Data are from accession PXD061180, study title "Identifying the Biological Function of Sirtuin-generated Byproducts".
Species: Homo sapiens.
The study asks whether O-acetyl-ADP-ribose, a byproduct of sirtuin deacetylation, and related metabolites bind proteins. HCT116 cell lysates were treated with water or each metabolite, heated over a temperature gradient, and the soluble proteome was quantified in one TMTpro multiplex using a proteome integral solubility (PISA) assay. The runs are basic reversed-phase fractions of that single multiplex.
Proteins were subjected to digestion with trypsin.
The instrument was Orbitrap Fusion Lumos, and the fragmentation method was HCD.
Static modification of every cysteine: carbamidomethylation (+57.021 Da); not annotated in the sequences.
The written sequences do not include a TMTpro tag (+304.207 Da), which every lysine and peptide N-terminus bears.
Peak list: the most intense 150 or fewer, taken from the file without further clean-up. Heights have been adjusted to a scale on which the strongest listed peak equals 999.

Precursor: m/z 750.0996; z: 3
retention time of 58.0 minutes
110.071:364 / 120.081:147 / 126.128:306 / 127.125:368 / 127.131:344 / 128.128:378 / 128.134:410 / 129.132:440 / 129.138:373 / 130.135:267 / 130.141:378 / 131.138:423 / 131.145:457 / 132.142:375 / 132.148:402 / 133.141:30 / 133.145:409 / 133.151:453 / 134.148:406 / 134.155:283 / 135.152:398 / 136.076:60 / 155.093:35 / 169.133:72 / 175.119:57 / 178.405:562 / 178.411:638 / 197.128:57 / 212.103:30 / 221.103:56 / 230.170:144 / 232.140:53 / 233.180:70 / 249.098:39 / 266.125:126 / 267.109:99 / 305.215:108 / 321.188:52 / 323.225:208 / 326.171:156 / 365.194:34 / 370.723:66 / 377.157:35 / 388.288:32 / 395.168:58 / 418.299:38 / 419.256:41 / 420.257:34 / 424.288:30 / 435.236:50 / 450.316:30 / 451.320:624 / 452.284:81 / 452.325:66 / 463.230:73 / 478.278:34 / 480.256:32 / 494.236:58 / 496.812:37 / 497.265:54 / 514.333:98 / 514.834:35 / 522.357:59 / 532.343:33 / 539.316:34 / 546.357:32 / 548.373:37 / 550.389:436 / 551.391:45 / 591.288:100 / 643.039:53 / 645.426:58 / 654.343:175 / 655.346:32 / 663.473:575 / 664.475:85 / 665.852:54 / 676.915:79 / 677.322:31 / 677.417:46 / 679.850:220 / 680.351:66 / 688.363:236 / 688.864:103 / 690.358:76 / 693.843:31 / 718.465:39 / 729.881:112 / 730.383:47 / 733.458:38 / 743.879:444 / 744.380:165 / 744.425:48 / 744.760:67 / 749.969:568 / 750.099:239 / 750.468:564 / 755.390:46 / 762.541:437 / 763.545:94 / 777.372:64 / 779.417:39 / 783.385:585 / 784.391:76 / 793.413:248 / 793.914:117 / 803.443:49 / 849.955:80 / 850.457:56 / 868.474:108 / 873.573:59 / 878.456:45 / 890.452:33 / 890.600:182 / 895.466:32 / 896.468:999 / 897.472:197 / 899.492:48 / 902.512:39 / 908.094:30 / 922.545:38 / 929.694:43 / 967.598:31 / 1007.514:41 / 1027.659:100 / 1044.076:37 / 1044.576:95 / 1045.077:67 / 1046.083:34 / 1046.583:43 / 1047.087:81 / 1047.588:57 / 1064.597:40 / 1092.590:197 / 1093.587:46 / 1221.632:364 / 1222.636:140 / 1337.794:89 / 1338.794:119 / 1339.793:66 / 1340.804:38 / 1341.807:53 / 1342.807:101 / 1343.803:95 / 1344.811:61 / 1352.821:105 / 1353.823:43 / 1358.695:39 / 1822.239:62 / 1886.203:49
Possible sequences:
  FSDEIPVEHQVLVK	99%
PTMs: only the fixed ones; Molecular formula: C91[13C]14H168N20[15N]4O29; Monoisotopic mass: 2247.2760 Da; Precursor mass error: +0.4 ppm; Source protein: Secretory carrier-associated membrane protein 4 (SCAMP4, Q969E2); Location: 25-38; Neutral mass: 2247.277 Da; Cleavage: one end was not made by the enzyme; Stretches of unproven order: P6-V7
Labelled peaks: b5 896.468, y1 451.320, b4 783.385, y3 663.473, reporter 131.145, reporter 133.151, b10^2 743.879, reporter 129.132, y4 762.541, y2 550.389, reporter 131.138, reporter 128.134, reporter 133.145, reporter 134.148, reporter 132.148, reporter 135.152, reporter 130.141, reporter 128.128, reporter 132.142, reporter 129.138, reporter 127.125, H immonium 110.071, b8 1221.632, reporter 127.131, reporter 126.128, reporter 134.155, reporter 130.135, b11^2 793.413, p^3 750.099, b9^2 679.850, b5 iso1 897.472, b7 1092.590, y5 890.600, b3 654.343, b10^2 iso1 744.380, int(PVE) 326.171, F immonium 120.081, b8 iso1 1222.636, int(HQ) 266.125, b11^2 iso1 793.914, cleaved tag 305.215, a5 868.474, y9 1352.821, y6 1027.659, int(PVEHQ) 591.288, int(EH) 267.109, y6^2 514.333, y4 iso1 763.545, y3 iso1 664.475, b1 452.284, b12^2 849.955, y9^2 676.915, int(PVEHQV) 690.358, b4 iso1 784.391, int(PVEH) 463.230, int(PV-CO) 169.133, p-NH3^3 iso1 744.760, b9^2 iso1 680.351, y1 iso1 452.325, y5-NH3 873.573, int(VEHQ) 494.236, int(EHQ) 395.168, int(PV) 197.128, b12^2 iso1 850.457, p-NH3^3 744.425, b13^2 899.492, a4 755.390, b7 iso1 1093.587, y9^2 iso1 677.417, b5-H2O 878.456, y2 iso1 551.391, y9 iso1 1353.823, a7 1064.597, int(EH-H2O) 249.098, b9 1358.695, y10^2 733.458, y6^2 iso1 514.834, int(EHQ-H2O) 377.157, int(HQV) 365.194, int(HQVL) 478.278, b2 539.316, b3 iso1 655.346, a1 424.288, reporter 133.141